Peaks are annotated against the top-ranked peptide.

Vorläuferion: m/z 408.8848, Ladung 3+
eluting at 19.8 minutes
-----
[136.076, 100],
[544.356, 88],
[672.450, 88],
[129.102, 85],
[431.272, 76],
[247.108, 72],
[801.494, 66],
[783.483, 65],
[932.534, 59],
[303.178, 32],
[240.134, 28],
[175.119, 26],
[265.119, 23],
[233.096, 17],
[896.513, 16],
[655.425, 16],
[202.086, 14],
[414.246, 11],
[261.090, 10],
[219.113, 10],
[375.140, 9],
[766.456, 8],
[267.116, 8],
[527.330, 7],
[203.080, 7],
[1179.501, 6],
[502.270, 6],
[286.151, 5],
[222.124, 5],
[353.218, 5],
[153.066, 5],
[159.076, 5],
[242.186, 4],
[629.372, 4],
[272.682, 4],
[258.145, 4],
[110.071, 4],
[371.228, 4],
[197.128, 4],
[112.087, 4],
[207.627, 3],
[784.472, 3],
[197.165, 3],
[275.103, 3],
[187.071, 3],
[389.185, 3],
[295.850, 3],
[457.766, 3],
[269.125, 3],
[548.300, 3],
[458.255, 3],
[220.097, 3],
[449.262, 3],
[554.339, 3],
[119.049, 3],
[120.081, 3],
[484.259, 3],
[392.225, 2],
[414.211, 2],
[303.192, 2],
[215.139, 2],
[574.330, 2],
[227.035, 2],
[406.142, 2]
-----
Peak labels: {"175.119": "y1 +R", "303.178": "y2 +Q", "431.272": "y3 +K", "544.356": "y4 +I", "272.682": "y4^2+", "672.450": "y5 +K", "801.494": "y6 +E", "932.534": "y7 +M", "548.300": "y8^2+ +Y", "286.151": "y2-17", "414.246": "y3-17", "207.627": "y3-17^2+", "527.330": "y4-17", "655.425": "y5-17", "783.483": "y6-18", "784.472": "y6-17", "457.766": "y7-18^2+", "458.255": "y7-17^2+", "275.103": "b2-18", "406.142": "b3-18", "265.119": "a2", "233.096": "internal-ME-28", "240.134": "internal-EK-18", "242.186": "internal-KI", "258.145": "internal-EK", "261.090": "internal-ME", "353.218": "internal-EKI-18", "371.228": "internal-EKI", "389.185": "internal-MEK", "502.270": "internal-MEKI", "112.087": "Imm-R-17", "136.076": "Imm-Y"}
Rank 1: EYMEKIKQR - 99%
Precursor error: -0.5 ppm
Bonds covered: 8 of 8
Protein match: Histone deacetylase 2 (HDAC2, Q92769)
Stretches of unproven order: none

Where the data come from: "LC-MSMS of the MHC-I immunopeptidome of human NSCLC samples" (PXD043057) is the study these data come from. The sample originates from Homo sapiens. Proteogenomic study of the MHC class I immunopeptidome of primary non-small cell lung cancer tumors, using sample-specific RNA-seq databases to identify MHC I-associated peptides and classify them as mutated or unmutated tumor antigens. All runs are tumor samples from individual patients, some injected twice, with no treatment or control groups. The peptides were analyzed without enzymatic digestion. Run on orbitrap.